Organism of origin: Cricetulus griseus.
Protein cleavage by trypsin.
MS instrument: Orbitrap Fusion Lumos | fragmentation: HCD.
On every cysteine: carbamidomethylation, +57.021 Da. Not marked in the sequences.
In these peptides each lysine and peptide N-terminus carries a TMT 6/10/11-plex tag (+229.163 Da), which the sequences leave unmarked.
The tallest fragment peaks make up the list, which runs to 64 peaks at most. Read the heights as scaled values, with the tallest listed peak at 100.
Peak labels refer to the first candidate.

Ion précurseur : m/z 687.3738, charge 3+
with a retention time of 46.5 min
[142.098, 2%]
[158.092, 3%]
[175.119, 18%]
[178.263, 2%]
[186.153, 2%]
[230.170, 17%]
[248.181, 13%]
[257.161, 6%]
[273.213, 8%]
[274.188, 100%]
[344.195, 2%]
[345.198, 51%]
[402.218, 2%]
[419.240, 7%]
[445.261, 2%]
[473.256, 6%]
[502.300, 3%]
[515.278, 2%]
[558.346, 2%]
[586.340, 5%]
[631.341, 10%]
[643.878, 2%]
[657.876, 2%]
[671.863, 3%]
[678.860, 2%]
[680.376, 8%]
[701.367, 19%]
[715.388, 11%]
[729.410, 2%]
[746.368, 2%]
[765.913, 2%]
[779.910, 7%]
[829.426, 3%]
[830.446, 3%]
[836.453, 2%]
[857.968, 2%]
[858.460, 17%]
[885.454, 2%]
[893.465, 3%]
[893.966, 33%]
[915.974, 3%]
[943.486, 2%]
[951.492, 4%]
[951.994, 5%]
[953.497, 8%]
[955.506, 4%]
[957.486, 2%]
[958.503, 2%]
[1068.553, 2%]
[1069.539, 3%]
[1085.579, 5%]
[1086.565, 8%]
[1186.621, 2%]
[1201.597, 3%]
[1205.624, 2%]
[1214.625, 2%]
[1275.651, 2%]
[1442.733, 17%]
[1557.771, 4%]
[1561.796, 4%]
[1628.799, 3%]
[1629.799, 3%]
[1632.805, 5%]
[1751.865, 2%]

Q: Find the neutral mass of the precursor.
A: Neutral mass = 3 × (m/z − 1.00728) = 2059.100 Da.

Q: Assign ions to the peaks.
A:
mz,ion
274.188,y_2
345.198,b_1
893.966,b_12²⁺
701.367,b_5
175.119,y_1
230.170,intact tag
858.460,y_13²⁺
715.388,b_9²⁺
631.341,y_5
680.376,y_9²⁺
779.910,b_10²⁺
473.256,b_3
257.161,y_2-NH3
586.340,b_4
829.426,b_6
158.092,y_1-NH3
671.863,y_9-NH3²⁺
502.300,y_4
746.368,y_6
836.453,b_11²⁺
957.486,b_7
885.454,b_12-NH3²⁺
729.410,internal DQQK
657.876,b_8²⁺
402.218,b_2
445.261,a_3
558.346,a_4

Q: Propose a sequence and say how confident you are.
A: N[+0.9840]GALDQQKDELDVR (confidence 0.99)